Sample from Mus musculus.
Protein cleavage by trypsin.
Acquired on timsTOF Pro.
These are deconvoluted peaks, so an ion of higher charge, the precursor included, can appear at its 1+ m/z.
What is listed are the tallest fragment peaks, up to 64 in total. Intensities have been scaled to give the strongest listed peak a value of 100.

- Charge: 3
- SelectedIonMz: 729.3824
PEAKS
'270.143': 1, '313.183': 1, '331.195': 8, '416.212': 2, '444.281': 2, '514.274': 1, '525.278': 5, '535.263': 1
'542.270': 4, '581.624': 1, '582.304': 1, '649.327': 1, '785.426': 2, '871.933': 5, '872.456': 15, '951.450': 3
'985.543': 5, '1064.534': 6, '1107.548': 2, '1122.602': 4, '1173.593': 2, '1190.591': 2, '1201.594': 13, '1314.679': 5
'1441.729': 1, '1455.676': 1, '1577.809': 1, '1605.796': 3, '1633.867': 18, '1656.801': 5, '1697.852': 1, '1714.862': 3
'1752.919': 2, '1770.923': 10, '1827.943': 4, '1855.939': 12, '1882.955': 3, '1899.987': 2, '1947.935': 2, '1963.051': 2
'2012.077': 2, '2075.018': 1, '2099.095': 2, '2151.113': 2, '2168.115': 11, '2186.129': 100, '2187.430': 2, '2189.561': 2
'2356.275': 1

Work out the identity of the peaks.
y3 (331.20), y4 (444.28), y7 (785.43), y8 (872.46), y9 (985.54), y10 (1122.60), y15 (1633.87), y16 (1770.92), y18 (2012.08), y19 (2099.10), b4 (416.21), b9 (951.45), b10 (1064.53), b11 (1201.59), b12 (1314.68), b15 (1605.80), b16^2 (871.93), b17 (1855.94), y3-H2O (313.18), y16-H2O (1752.92), b3-H2O (270.14), b5-H2O (535.26), b12-NH3^2 (649.33), a11 (1173.59), a15 (1577.81), a17 (1827.94), precursor (2186.13)

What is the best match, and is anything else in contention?
SSIQHPETALHISGFHLPSK, confident, 99%

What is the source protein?
RNA-binding protein NOB1 (Nob1, Q8BW10), residues 114 to 133.